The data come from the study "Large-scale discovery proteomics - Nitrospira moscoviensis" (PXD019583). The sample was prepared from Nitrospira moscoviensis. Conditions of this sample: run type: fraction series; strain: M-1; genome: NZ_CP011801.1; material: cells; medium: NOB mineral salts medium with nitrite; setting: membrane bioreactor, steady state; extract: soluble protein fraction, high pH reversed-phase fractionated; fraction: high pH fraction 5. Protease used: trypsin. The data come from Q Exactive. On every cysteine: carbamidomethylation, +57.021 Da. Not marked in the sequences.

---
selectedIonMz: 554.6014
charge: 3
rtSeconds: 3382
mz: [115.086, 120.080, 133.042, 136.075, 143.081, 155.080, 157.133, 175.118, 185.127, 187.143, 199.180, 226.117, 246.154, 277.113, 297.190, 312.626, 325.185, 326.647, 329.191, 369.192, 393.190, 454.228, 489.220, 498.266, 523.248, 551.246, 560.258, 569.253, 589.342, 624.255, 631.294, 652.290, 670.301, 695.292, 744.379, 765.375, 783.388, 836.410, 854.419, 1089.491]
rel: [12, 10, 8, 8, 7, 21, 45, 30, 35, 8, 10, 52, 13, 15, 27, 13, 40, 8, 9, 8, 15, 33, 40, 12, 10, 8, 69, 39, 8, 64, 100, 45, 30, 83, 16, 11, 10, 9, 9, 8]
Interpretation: IAPGAVEDTLAACM(ox)AR
How sure: 0.99
Molecular formula: C68H116N20O24S2
Intensity explained: 73%
Cleavages seen: 8 of 15
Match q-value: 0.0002
Organism: Nitrospira moscoviensis
Measured neutral mass: 1660.782 Da
Order not fixed by the main ion series: I1-A2, P3-T9
Peaks accounted for:
m/z 133.042: immonium C(cam)
m/z 157.133: a2
m/z 175.118: y1
m/z 185.127: b2
m/z 226.117: internal APG
m/z 246.154: y2
m/z 277.113: y4²⁺
m/z 325.185: internal PGAV
m/z 329.191: y3-CH4SO
m/z 393.190: y3
m/z 454.228: internal PGAVE
m/z 489.220: y4-CH4SO
m/z 560.258: y5-CH4SO
m/z 569.253: internal PGAVED
m/z 624.255: y5
m/z 631.294: y6-CH4SO
m/z 695.292: y6
m/z 744.379: y7-CH4SO
m/z 836.410: b9-H2O
m/z 854.419: b9
m/z 1089.491: y10-CH4SO